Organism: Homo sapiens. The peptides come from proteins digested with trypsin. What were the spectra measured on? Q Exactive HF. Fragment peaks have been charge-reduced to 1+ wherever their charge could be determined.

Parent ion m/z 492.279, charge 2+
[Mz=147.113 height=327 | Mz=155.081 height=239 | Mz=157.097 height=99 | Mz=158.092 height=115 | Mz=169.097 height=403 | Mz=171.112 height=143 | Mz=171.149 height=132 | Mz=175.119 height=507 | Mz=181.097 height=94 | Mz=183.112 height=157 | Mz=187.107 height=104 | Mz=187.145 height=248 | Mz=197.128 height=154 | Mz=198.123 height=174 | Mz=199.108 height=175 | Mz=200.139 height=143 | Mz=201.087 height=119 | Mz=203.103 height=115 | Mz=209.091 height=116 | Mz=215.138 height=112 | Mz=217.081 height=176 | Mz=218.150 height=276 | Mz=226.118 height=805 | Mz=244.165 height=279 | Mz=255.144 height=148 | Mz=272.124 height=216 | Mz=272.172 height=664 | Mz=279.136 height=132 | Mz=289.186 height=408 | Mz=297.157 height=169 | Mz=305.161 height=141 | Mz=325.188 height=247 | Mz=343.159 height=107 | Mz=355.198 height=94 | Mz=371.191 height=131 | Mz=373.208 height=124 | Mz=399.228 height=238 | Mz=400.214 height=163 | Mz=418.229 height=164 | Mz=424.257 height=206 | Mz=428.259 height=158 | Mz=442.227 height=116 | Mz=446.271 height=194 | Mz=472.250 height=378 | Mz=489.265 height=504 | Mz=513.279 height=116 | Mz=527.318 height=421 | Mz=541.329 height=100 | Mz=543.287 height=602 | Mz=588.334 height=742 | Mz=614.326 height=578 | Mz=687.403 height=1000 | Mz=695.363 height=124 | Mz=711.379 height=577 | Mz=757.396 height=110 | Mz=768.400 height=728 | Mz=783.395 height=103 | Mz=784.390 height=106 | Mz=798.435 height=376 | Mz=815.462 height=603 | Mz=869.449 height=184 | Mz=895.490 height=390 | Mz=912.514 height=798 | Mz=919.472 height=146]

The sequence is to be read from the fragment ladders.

For the precursor at m/z 492.279 in charge state 2+, the neutral mass is 982.543 Da.

The y ions, taken from the C-terminus, build up from water plus a proton (19.018):
y1 147.113: +128.095 = K
y2 218.150: +71.037 = A
y3 289.186: +71.036 = A
y4 418.229: +129.043 = E
y5 489.265: +71.036 = A
y6 588.334: +99.069 = V
y7 687.403: +99.069 = V
y8 815.462: +128.059 = Q
y9 912.514: +97.052 = P
Beyond the last y ion, up to the whole peptide (MH+): 71.04 = A

b ladder as read from the N-terminus, with a proton (1.007) as the base:
b2 169.097: +168.090 = possibly A + P
b3 297.157: +128.060 = Q

Match = APQVVAEAAK, mass (calc.) = 982.545 Da.

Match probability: 99%
Ions assigned:
147.113: y1
169.097: b2
200.139: y2-H2O
218.150: y2
272.124: int. AEA
289.186: y3
297.157: b3
325.188: int. PQV
343.159: int. AEAA
371.191: int. VAEA
399.228: y8-H2O++
418.229: y4
424.257: int. PQVV
489.265: y5
588.334: y6
687.403: y7
798.435: y8-NH3
815.462: y8
895.490: y9-NH3
912.514: y9